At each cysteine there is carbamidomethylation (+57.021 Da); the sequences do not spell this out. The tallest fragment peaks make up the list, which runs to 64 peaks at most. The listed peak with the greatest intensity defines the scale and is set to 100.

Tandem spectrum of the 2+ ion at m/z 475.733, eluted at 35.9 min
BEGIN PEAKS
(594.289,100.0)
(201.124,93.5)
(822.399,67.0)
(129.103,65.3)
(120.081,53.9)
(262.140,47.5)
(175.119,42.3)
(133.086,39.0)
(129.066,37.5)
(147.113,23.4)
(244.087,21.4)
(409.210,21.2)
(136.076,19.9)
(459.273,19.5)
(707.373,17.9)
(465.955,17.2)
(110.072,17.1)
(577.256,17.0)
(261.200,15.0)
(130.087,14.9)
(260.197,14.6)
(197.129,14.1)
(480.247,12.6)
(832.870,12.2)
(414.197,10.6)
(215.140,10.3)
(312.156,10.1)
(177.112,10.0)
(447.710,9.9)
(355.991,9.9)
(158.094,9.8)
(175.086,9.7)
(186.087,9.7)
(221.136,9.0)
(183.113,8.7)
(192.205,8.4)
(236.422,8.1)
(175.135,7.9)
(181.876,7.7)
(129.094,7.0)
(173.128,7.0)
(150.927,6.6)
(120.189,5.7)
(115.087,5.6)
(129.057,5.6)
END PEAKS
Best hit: GAN(deam)INAFDK
Estimated probability: 0.99
Competing matches: none found
Modifications: deamidation on N3
Calculated monoisotopic mass: 949.4505 Da
Matched intensity: 50%
Measured neutral mass: 949.451 Da
Order not fixed by the main ion series: G1-A2
Ions assigned: [(120.081, "immonium F"), (129.066, "b2"), (129.103, "y1-H2O"), (130.087, "y1-NH3"), (147.113, "y1"), (158.094, "int(NA-CO)"), (186.087, "int(NA)"), (262.140, "y2"), (409.210, "y3"), (414.197, "int(AN(deam)IN)"), (480.247, "y4"), (594.289, "y5"), (707.373, "y6"), (822.399, "y7")]

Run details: Sample organism: Homo sapiens. Peptides were generated by digestion with trypsin. Which fragmentation method? HCD.